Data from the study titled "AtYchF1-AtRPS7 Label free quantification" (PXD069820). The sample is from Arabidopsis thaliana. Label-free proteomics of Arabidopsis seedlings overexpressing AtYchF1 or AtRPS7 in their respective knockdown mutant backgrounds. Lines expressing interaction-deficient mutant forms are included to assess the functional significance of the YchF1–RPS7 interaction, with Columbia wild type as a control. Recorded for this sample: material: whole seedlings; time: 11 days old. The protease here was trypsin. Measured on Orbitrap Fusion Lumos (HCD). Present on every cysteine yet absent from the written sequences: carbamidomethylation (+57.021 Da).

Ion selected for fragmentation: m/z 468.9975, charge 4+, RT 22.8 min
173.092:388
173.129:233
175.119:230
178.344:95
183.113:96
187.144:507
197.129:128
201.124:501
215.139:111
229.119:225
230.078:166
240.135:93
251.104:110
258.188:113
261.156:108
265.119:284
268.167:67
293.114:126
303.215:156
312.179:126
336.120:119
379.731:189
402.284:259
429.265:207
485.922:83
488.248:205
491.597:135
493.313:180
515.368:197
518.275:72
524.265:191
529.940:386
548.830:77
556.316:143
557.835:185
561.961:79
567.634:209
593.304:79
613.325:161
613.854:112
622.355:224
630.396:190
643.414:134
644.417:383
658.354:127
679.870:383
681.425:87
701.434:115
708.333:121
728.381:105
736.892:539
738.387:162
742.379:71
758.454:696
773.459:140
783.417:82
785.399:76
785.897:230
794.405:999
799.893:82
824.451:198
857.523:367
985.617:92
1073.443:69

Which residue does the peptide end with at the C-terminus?
Residue: arginine (R).

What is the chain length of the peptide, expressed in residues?
Residues: 17.

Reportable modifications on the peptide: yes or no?
No.

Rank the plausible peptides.
ATLDNDEEKVGADIVKR
Conf.: 99%

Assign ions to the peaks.
m/z 175.12: y1
m/z 303.22: y2
m/z 402.28: y3
m/z 515.37: y4
m/z 258.19: y4^2
m/z 630.40: y5
m/z 701.43: y6
m/z 758.45: y7
m/z 379.73: y7^2
m/z 857.52: y8
m/z 429.27: y8^2
m/z 985.62: y9
m/z 493.31: y9^2
m/z 557.84: y10^2
m/z 622.36: y11^2
m/z 679.87: y12^2
m/z 736.89: y13^2
m/z 491.60: y13^3
m/z 794.41: y14^2
m/z 529.94: y14^3
m/z 567.63: y15^3
m/z 173.09: b2
m/z 548.83: y10-H2O^2
m/z 728.38: y13-NH3^2
m/z 785.40: y14-H2O^2
m/z 268.17: b3-H2O
m/z 187.14: internal TL-CO
m/z 197.13: internal TL-H2O
m/z 201.12: internal LD-CO
m/z 215.14: internal TL
m/z 229.12: internal LD
m/z 230.08: internal DN

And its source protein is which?
Chaperonin 60 subunit beta 1, chloroplastic (CPN60B1, P21240), residues 485 to 501.

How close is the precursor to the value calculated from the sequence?
Theoretical m/z = 468.9970, thus error = +1.1 ppm.